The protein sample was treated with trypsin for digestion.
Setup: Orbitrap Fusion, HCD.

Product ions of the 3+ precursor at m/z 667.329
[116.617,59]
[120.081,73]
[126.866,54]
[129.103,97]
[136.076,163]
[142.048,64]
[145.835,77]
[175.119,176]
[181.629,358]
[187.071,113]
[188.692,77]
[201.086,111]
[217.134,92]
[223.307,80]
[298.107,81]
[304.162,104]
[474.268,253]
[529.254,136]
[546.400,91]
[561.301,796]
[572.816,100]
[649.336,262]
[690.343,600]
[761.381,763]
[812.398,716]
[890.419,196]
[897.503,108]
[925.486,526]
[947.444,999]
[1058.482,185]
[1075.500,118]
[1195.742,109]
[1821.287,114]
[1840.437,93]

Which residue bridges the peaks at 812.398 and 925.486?
The match is leucine or isoleucine (L/I): gap 113.088, residue mass 113.084.

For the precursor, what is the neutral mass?
Taking the proton mass 1.00728 off the m/z and then multiplying by 3 gives 1998.965 Da.

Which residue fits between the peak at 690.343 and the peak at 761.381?
The distance between the peaks is 71.038, which fits the residue mass of alanine (A), 71.037.

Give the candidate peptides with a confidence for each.
KPFFEYLQGEAESGLER - near certain

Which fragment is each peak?
ion	m/z
immonium F	120.081
immonium Y	136.076
y1	175.119
internal-GE	187.071
internal-EA	201.086
y2	304.162
y4	474.268
y10-H2O 2+	529.254
y5	561.301
b5	649.336
y6	690.343
y7	761.381
b6	812.398
y8	890.419
b7	925.486
y9	947.444
y10-NH3	1058.482
y10	1075.500

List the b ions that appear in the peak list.
b5, b6 and b7.

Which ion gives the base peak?
The signal at m/z 947.444 is annotated y9: the last 9 residues (GEAESGLER), charge 1+.

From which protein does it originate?
Probable E3 ubiquitin-protein ligase ARI5 (ARI5, Q8L829), residues 442 to 458.

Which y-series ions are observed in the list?
y1, y2, y4, y5, y6, y7, y8, y9 and y10.